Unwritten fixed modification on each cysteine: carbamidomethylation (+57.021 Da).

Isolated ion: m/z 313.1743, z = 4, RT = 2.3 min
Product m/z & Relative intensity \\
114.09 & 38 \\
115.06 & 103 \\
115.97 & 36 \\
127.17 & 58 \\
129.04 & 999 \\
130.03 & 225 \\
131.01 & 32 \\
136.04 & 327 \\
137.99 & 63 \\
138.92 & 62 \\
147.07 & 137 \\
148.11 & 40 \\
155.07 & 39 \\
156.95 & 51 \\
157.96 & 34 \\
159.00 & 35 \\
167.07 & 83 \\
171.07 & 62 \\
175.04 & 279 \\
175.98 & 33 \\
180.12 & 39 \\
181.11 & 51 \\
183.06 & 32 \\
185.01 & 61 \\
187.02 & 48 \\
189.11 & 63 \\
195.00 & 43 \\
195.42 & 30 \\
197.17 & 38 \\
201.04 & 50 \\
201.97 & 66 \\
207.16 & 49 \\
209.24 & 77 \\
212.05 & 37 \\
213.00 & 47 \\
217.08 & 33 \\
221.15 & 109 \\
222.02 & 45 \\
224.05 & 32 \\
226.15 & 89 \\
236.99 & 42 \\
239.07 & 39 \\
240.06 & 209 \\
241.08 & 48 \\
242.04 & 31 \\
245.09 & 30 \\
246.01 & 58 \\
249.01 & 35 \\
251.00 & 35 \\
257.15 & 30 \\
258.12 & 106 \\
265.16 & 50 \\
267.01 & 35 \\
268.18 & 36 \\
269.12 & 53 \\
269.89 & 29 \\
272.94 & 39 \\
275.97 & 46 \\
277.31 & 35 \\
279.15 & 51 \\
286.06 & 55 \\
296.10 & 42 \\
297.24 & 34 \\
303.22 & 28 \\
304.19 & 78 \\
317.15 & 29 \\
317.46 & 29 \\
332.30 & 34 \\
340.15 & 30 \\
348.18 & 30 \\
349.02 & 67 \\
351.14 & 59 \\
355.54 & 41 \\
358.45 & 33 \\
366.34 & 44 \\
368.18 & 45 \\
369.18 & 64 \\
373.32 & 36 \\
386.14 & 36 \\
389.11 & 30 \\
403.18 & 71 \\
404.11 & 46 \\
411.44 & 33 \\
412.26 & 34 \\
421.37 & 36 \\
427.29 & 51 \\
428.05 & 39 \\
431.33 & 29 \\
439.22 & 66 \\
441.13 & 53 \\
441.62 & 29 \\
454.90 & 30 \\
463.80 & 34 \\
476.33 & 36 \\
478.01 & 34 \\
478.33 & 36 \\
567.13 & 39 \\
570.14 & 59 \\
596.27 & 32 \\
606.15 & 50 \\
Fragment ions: y1 at 175.04; y4 2+ at 240.06; b7 3+ at 258.12; b2 2+ at 115.06
Matches:
1. KVVDTTKESSR (confidence 0.80)
Measured neutral mass: 1248.668 Da

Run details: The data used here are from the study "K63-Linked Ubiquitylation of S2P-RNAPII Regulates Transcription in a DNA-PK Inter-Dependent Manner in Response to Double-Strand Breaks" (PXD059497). The origin of the sample is Homo sapiens. The sample: strain: U2OS; material: cell lysate immunoprecipitate; treatment: untreated control; antibody: control IgG; extract: immunoprecipitation, on-bead digestion. Peptides were produced with trypsin as the protease. MS2 spectra: HCD, acquired on Orbitrap Fusion Lumos. Low-resolution MS/MS; allow 0.5 m/z on fragment masses.